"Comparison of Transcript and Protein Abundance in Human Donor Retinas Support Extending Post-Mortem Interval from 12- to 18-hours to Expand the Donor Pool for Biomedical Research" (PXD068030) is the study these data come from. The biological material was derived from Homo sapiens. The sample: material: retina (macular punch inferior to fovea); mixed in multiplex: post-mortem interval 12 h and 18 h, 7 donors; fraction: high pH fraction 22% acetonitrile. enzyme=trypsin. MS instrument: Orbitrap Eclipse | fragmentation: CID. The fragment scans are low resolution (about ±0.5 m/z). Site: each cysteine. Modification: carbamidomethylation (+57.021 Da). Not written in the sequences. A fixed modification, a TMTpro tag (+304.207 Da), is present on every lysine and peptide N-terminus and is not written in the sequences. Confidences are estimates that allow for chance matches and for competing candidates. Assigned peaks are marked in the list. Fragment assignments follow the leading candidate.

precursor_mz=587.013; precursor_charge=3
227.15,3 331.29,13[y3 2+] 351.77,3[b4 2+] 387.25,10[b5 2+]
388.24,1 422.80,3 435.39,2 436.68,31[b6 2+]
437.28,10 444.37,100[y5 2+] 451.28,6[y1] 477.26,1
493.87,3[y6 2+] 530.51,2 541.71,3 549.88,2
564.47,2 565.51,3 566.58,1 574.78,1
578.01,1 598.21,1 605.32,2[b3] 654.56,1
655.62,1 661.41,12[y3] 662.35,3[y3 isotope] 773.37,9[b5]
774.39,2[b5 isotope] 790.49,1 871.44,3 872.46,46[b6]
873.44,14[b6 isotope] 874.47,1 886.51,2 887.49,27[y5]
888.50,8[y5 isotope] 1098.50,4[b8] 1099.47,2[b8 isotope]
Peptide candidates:
  DQGPAVPEPLK	near certain, 99%
Elemental formula: C67[13C]14H133N15[15N]4O23
Monoisotopic mass: 1758.0173 Da
Matched intensity: 86%
Cleavages seen: 6 of 10
Protein's organism: Homo sapiens
Measured neutral mass: 1758.017 Da
Order not shown by the fragments: D1-G3, P7-E8, P9-L10